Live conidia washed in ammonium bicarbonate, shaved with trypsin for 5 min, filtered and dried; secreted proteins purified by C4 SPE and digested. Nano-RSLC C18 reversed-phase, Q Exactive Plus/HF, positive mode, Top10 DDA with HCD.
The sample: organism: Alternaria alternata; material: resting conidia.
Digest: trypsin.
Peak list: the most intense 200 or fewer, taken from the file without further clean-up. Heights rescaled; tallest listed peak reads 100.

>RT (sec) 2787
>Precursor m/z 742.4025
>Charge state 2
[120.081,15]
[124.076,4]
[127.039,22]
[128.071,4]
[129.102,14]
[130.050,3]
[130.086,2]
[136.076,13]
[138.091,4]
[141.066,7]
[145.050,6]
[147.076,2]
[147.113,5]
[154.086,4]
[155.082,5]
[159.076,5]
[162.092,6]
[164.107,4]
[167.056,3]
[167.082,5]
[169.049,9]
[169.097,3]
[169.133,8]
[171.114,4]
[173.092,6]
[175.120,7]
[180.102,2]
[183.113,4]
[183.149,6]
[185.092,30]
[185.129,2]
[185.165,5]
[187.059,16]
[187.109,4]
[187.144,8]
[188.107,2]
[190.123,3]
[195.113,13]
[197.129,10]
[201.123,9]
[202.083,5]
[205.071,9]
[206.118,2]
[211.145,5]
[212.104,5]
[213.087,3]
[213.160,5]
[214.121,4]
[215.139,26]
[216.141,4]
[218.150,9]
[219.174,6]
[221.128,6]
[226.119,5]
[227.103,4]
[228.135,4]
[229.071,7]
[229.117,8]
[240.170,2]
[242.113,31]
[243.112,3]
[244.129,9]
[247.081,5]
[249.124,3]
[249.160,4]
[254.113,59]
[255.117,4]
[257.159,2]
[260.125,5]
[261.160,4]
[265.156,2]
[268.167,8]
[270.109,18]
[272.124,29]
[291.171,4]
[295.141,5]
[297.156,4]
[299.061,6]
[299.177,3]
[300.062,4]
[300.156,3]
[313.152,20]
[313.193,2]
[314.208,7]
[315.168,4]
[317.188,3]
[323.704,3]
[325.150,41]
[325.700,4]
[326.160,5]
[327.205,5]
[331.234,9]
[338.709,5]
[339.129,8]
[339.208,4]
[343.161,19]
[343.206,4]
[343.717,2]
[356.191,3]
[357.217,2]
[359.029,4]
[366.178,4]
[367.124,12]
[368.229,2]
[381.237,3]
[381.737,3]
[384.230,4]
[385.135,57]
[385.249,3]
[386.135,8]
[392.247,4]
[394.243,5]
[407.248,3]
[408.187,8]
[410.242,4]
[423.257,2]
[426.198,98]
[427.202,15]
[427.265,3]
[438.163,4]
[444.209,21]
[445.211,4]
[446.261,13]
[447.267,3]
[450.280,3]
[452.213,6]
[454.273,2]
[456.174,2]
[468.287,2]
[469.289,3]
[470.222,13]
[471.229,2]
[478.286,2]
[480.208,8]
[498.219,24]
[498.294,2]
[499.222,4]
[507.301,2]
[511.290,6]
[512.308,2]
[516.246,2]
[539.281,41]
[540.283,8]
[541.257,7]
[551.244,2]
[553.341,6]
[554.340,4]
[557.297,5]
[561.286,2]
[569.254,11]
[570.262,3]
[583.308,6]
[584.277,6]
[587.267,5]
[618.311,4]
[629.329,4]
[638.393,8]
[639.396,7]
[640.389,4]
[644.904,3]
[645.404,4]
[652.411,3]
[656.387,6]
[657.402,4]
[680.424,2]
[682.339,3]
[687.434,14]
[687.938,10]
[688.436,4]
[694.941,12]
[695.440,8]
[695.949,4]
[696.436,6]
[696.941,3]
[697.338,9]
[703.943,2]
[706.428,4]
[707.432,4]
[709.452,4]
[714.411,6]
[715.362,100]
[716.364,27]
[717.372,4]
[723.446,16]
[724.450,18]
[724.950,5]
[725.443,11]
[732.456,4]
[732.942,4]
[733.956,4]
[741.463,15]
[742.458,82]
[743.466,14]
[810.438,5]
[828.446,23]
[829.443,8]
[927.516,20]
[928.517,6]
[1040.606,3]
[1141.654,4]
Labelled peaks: 147.113 (y1 +K) | 218.150 (y2 +A) | 331.234 (y3 +I) | 446.261 (y4 +D) | 561.286 (y5 +D) | 618.311 (y6 +G) | 715.362 (y7 +P) | 828.446 (y8 +L) | 927.516 (y9 +V) | 1040.606 (y10 +I) | 1141.654 (y11 +T) | 185.092 (b2 +[Acetyl]-AA) | 272.124 (b3 +S) | 343.161 (b4 +A) | 444.209 (b5 +T) | 557.297 (b6 +I) | 129.102 (y1-H2O) | 130.086 (y1-NH3) | 201.123 (y2-NH3) | 314.208 (y3-NH3) | 810.438 (y8-H2O) | 167.082 (b2-H2O) | 254.113 (b3-H2O) | 325.150 (b4-H2O) | 426.198 (b5-H2O) | 539.281 (b6-H2O) | 244.129 (a3) | 315.168 (a4) | 141.066 (int(AS-H2O)) | 155.082 (int(PG)) | 159.076 (int(AS)) | 173.092 (int(AT)) | 183.149 (int(LP-CO)) | 185.129 (int(IA)) | 185.165 (int(IV-CO)) | 187.144 (int(TI-CO)) | 197.129 (int(TI-H2O)) | 211.145 (int(LP)) | 213.160 (int(IV)) | 215.139 (int(TI)) | 229.117 (int(DI)) | 242.113 (int(SAT-H2O)) | 260.125 (int(SAT)) | 268.167 (int(LPG)) | 270.109 (int(PGD)) | 300.156 (int(DIA)) | 385.135 (int(PGDD)) | 498.219 (int(PGDDI)) | 569.254 (int(PGDDIA)) | 216.141 (int(TI) M+1) | 255.117 (b3-H2O M+1) | 386.135 (int(PGDD) M+1) | 427.202 (b5-H2O M+1) | 445.211 (b5 M+1) | 447.267 (y4 M+1) | 499.222 (int(PGDDI) M+1) | 540.283 (b6-H2O M+1) | 570.262 (int(PGDDIA) M+1) | 716.364 (y7 M+1) | 717.372 (y7 M+2) | 829.443 (y8 M+1) | 928.517 (y9 M+1)
Match: [Acetyl]-AASATIVLPGDDIAK, confident
Modified residues: acetylation on the N-terminus
Molecular formula: C65H110N16O23
Error: -1.7 ppm
Explained intensity: 53%
Cleavages seen: 13 of 14
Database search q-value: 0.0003
From protein: Exosome complex exonuclease RRP40 (AA0117_g1874, A0A177E1A3)
Protein positions: 2-16